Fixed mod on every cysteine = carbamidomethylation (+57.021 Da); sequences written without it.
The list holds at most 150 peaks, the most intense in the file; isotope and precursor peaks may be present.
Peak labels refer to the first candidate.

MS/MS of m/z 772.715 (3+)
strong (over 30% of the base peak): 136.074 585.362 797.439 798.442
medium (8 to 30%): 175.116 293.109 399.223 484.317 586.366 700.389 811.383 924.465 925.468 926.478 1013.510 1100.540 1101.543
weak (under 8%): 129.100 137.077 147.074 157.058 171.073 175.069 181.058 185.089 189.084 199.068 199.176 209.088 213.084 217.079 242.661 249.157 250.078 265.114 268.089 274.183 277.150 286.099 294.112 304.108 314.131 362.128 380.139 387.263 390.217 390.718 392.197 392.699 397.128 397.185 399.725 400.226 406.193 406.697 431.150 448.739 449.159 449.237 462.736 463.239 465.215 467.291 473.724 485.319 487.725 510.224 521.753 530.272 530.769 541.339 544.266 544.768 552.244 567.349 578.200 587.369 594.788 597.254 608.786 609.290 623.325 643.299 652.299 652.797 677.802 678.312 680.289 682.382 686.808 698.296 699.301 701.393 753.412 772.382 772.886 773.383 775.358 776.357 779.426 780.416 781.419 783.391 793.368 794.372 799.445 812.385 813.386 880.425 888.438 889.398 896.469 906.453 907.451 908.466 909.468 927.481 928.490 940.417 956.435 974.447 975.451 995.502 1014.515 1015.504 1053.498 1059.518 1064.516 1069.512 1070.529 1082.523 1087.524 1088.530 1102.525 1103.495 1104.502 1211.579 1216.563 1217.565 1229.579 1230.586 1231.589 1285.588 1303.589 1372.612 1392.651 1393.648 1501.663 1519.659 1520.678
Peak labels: Y immonium (136.074) | Y immonium iso1 (137.077) | int(SS-CO) (147.074) | int(SS-H2O) (157.058) | int(ST-H2O) (171.073) | int(SS) (175.069) | y1+ (175.116) | int(PD-CO) (185.089) | int(ST) (189.084) | int(ES-H2O) (199.068) | int(PD) (213.084) | int(ES) (217.079) | y4++ (242.661) | int(IY-CO) (249.157) | int(YE-CO) (265.114) | y2+ (274.183) | int(IY) (277.150) | int(ESS-H2O) (286.099) | int(YE) (293.109) | int(YE) iso1 (294.112) | int(ESS) (304.108) | int(SEP) (314.131) | int(YES-H2O) (362.128) | int(YES) (380.139) | y3+ (387.263) | y7-H2O++ (390.217) | y7-H2O++ iso1 (390.718) | b7-H2O++ (397.185) | y7++ (399.223) | y7++ iso1 (399.725) | y7++ iso2 (400.226) | b7++ (406.193) | b7++ iso1 (406.697) | b8++ (462.736) | b8++ iso1 (463.239) | y4-NH3+ (467.291) | y4+ (484.317) | y4+ iso1 (485.319) | b4+ (510.224) | b9++ (544.266) | b9++ iso1 (544.768) | y5-H2O+ (567.349) | y5+ (585.362) | y5+ iso1 (586.366) | y5+ iso2 (587.369) | b5+ (597.254) | b10++ (608.786) | b10++ iso1 (609.290) | b11-H2O++ (643.299) | b11++ (652.299) | b11++ iso1 (652.797) | b6-H2O+ (680.289) | y6-H2O+ (682.382) | b12-H2O++ (686.808) | b6+ (698.296) | b6+ iso1 (699.301) | y6+ (700.389) | y6+ iso1 (701.393) | y7-H2O+ (779.426) | y7-NH3+ (780.416) | y7-NH3+ iso1 (781.419) | a7+ (783.391) | b7-H2O+ (793.368) | b7-H2O+ iso1 (794.372) | y7+ (797.439) | y7+ iso1 (798.442) | y7+ iso2 (799.445) | b7+ (811.383) | b7+ iso1 (812.385) | b7+ iso2 (813.386) | a8+ (896.469) | b8-H2O+ (906.453) | b8-H2O+ iso1 (907.451) | y8-H2O+ (908.466) | y8-H2O+ iso1 (909.468) | b8+ (924.465) | b8+ iso1 (925.468) | y8+ (926.478) | y8+ iso1 (927.481) | y8+ iso2 (928.490) | y9-H2O+ (995.502) | y9+ (1013.510) | y9+ iso1 (1014.515) | b9-H2O+ (1069.512) | y10-H2O+ (1082.523) | b9+ (1087.524) | b9+ iso1 (1088.530) | y10+ (1100.540) | y10+ iso1 (1101.543) | y11-H2O+ (1211.579) | b10+ (1216.563) | b10+ iso1 (1217.565) | y11+ (1229.579) | y11+ iso1 (1230.586) | y11+ iso2 (1231.589) | b11-H2O+ (1285.588) | b11+ (1303.589) | b12-H2O+ (1372.612) | y12+ (1392.651) | y12+ iso1 (1393.648) | b13-H2O+ (1501.663) | b13+ (1519.659)
Sequence: DKEHSTIIYESSEPDTPLVR (confidence 99%)
PTMs: none
Formula: C100H158N26O37
Share of listed intensity explained: 87%
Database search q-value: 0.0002
Measured neutral mass: 2315.123 Da
Residues whose order the peaks leave open: D1-H4

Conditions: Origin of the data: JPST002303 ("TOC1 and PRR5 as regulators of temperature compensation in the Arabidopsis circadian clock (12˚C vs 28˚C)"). The material is from Arabidopsis thaliana. Enzyme: trypsin. Run on Orbitrap Exploris 480, fragmented with HCD.